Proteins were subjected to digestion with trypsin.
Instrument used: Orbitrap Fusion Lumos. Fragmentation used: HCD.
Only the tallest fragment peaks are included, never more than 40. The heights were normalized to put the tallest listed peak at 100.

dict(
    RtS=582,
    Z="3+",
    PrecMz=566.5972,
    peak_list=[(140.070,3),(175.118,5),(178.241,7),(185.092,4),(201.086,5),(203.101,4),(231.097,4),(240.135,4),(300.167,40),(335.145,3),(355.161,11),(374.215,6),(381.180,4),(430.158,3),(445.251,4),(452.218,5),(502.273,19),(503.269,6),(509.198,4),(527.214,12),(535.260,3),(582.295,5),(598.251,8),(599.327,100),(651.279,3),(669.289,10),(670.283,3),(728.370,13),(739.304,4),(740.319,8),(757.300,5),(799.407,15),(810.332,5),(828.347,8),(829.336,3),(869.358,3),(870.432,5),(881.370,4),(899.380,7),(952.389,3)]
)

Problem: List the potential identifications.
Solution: ETPAADGDAAAEPGAAQR [high, 99%]

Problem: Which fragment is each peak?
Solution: 175.118 is y1, 374.215 is y3, 445.251 is y4, 502.273 is y5, 599.327 is y6, 300.167 is y6^2, 728.370 is y7, 799.407 is y8, 870.432 is y9, 231.097 is b2, 757.300 is b8, 828.347 is b9, 899.380 is b10, 582.295 is y6-NH3, 381.180 is b4-H2O, 452.218 is b5-H2O, 810.332 is b9-H2O, 881.370 is b10-H2O, 952.389 is b11-H2O, 203.101 is a2, 201.086 is internal-AE, 240.135 is internal-PAA, 355.161 is internal-PAAD, 527.214 is internal-PAADGD

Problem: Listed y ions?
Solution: y1, y3, y4, y5, y6, y7, y8 and y9.